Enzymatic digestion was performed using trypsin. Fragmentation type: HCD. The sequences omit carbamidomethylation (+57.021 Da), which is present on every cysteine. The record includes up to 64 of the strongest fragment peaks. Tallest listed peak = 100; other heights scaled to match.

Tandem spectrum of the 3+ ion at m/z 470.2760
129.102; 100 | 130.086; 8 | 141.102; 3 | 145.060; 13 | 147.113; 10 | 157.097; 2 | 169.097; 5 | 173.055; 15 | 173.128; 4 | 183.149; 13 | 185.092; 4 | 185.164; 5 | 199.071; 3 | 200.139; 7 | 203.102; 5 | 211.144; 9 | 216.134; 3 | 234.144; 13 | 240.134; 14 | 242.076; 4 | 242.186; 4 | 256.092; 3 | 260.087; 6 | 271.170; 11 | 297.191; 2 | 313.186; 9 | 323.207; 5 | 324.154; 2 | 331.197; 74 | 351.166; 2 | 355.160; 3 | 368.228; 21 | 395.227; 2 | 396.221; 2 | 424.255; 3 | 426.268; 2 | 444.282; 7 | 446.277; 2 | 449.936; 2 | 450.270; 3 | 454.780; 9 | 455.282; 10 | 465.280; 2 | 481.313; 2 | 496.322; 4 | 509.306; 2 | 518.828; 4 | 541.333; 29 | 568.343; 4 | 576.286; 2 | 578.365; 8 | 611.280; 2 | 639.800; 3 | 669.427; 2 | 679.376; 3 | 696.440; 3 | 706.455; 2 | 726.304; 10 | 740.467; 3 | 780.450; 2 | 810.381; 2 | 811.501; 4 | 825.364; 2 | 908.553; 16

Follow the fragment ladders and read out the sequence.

Taking the precursor at m/z 470.2760 with its charge of 3+, we get a neutral mass of 1407.806 Da.

y ions in order from the C-terminus, measured from water plus a proton (19.018):
y1 147.113: +128.095 = K
y2 234.144: +87.031 = S
y3 331.197: +97.053 = P
y4 444.282: +113.085 = L/I
y5 541.333: +97.051 = P
y6 669.427: +128.094 = K
y7 740.467: +71.040 = A
y8 811.501: +71.034 = A
y9 908.553: +97.052 = P
From: last y ion; to: whole peptide (MH+); difference: 500.26 = an unread stretch

b ladder as read from the N-terminus, with a proton (1.007) as the base:
b 173.055: +172.048 = a gap that may be D + G (this step gives no order)
b 260.087: +87.032 = S

Between the cleavages of b 260.087 and y 908.553, by the precursor mass: 241.18 = a gap that may be K + L/I (this step gives no order)

That gives <172.048>S<241.18>PAAKPLPSK; these steps do not settle the rest. L stands for leucine or isoleucine, which have the same mass.

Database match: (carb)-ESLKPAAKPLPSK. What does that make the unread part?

The gap of 172.048 is (carb)-E, calculated 172.048.
The gap of 241.18 is LK, calculated 241.179.
The whole peptide comes to 1407.809 Da, against 1407.806 measured.

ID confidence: 0.99
Identified fragments:
y1	147.113
y2	234.144
y3	331.197
y4	444.282
y5	541.333
y5++	271.170
y6	669.427
y7	740.467
y8	811.501
y9	908.553
y9++	454.780
y10++	518.828
b1	173.055
b2	260.087
y1-H2O	129.102
y1-NH3	130.086
y2-H2O	216.134
y3-H2O	313.186
y3-H2O++	157.097
y4-H2O	426.268
b2-H2O	242.076
b3-H2O	355.160
a1	145.060
int PA-CO	141.102
int PA	169.097
int PL-CO	183.149
int PS	185.092
int AK	200.139
int PL	211.144
int PAA	240.134
int LK	242.186
int KPA	297.191
int KPAA	368.228
int PLPS	395.227
int PAAKP	465.280
int PAAKPL	578.365
y9++ iso1	455.282